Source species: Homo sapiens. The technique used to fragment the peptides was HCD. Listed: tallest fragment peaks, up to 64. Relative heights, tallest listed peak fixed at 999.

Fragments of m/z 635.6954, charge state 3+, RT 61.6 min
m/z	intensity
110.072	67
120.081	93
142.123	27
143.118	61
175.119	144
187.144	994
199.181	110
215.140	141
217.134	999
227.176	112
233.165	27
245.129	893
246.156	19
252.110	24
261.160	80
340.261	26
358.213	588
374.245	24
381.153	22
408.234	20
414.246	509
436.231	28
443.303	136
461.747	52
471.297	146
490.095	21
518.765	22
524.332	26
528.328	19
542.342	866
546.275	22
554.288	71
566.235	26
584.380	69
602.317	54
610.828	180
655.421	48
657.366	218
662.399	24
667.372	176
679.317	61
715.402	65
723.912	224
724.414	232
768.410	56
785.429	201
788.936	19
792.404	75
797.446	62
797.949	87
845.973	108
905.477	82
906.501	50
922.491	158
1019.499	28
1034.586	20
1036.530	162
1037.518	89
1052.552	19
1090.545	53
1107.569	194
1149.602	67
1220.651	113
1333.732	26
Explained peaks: {"imm H": 110.072, "imm F": 120.081, "y1+": 175.119, "a2+": 187.144, "int LI-CO": 199.181, "b2+": 215.140, "int PF-CO": 217.134, "int LI": 227.176, "int FL-CO": 233.165, "int PF": 245.129, "y2+": 246.156, "int NH": 252.110, "int FL": 261.160, "int LIL": 340.261, "int LPF": 358.213, "int FLI": 374.245, "int HQD": 381.153, "y4+": 414.246, "int LANH": 436.231, "y8++": 461.747, "int LPFL": 471.297, "y9++": 518.765, "y5+": 542.342, "y10++": 554.288, "int PFLIL": 584.380, "y11-NH3++": 602.317, "y11++": 610.828, "int PFLILA": 655.421, "y6+": 657.366, "y12++": 667.372, "y13-NH3++": 715.402, "y13++": 723.912, "y13++ 13C": 724.414, "y7+": 785.429, "y14-NH3++": 788.936, "y14++": 797.446, "y14++ 13C": 797.949, "y15++": 845.973, "y8+": 922.491, "y9-NH3+": 1019.499, "y9+": 1036.530, "y10-NH3+": 1090.545, "y10+": 1107.569, "y11+": 1220.651, "y12+": 1333.732}
Leading candidate: TLPFLILANHQDKPAAR (0.99)
PTMs: none
Elemental formula: C87H141N25O23
Monoisotopic mass: 1904.0632 Da
Backbone bonds with an ion: 14 of 16
Protein match: ADP-ribosylation factor-like protein 15 (ARL15, Q9NXU5)
Protein positions: 134-150
Observed mass: 1904.064 Da
Residues the ladder does not order: T1-L2, P14-A15